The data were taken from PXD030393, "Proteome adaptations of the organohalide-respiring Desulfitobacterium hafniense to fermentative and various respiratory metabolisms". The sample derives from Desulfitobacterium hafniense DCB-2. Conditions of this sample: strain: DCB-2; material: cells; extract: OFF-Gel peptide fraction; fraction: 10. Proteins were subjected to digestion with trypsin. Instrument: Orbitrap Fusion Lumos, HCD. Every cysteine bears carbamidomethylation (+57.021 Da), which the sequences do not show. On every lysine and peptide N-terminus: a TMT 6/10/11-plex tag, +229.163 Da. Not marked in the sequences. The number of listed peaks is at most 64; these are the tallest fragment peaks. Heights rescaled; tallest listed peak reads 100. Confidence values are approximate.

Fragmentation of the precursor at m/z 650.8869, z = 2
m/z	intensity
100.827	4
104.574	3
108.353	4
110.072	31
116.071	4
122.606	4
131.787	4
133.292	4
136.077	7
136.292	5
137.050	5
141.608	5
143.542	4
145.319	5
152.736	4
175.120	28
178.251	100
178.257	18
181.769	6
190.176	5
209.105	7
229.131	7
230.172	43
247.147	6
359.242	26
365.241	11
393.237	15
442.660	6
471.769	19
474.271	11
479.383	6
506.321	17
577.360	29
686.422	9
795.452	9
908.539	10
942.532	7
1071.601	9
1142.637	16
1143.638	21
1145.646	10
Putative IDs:
  YIAHLDLAR, very strong, 99%
Precursor mass error: +6.9 ppm
Matched intensity: 51%
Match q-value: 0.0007
From protein: Radical sam protein, putative (Dhaf_4340, B8FUS5)
Location: 18-26
Stretches of unproven order: H4-L5, L7-A8
Interpreted peaks:
175.120: y1
359.242: y3
474.271: y4
795.452: y7
908.539: y8
393.237: b1
506.321: b2
577.360: b3
942.532: b6
471.769: b6²⁺
229.131: y2-NH3
365.241: a1
209.105: AH internal
110.072: immonium H
136.077: immonium Y
230.172: cleaved tag